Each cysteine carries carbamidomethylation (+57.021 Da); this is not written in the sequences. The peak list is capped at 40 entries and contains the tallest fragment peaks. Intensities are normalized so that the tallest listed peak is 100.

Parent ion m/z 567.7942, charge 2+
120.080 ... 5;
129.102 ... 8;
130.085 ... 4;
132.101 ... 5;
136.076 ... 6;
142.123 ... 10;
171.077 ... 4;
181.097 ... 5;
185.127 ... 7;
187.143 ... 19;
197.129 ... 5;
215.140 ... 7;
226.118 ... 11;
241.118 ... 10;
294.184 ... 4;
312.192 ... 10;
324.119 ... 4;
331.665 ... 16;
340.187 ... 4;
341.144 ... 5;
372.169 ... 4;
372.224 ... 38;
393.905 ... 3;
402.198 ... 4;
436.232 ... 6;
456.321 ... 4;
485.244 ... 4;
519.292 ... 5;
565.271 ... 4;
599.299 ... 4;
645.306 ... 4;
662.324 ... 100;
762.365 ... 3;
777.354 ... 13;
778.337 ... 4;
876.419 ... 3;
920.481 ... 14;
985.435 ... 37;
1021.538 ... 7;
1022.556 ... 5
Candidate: unassigned

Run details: The sample: organism: Plasmodium falciparum. The proteins were cleaved with trypsin. Frag. method: HCD.